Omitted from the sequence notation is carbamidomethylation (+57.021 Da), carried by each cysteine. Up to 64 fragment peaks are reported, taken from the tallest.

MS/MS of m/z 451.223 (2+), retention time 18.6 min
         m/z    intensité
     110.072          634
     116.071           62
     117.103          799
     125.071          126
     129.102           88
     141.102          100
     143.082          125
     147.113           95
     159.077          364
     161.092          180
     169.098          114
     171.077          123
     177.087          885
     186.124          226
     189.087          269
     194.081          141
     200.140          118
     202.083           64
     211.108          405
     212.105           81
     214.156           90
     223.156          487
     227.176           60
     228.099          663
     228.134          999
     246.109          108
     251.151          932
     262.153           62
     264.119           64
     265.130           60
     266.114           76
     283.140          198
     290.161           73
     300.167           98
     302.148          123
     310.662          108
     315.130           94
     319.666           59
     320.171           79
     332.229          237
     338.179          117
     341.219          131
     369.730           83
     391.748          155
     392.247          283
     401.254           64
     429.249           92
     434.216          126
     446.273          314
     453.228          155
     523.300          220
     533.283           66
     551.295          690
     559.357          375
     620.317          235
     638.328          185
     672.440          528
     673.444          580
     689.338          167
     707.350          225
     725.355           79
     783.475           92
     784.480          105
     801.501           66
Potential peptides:
* HLSNVSSTG (confidence 0.98)
Modified residues: none; Chemical formula: C36H60N12O15; Explained intensity: 38%; Protein match: Microtubule-associated protein tau (MAPT, P10636); Location: 724-732; Peptide ends: one end was not made by the enzyme; Order not fixed by the main ion series: H1-L2, N4-V5, T8-G9
Identified fragments:
| m/z | ion |
|---|---|
| 110.07 | imm H |
| 159.08 | y(2)-H2O |
| 177.09 | y(2) |
| 223.16 | a(2) |
| 246.11 | y(3)-H2O |
| 251.15 | b(2) |
| 264.12 | y(3) |
| 310.66 | b(6)-H2O^2 |
| 319.67 | b(6)^2 |
| 320.17 | b(3)-H2O |
| 338.18 | b(3) |
| 434.22 | b(4)-H2O |
| 523.30 | a(5) |
| 533.28 | b(5)-H2O |
| 551.30 | b(5) |
| 620.32 | b(6)-H2O |
| 638.33 | b(6) |
| 707.35 | b(7)-H2O |
| 725.36 | b(7) |

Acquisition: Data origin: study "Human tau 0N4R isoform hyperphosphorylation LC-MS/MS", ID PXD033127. Species: Homo sapiens. For digestion, trypsin was used. Spectra from Q Exactive.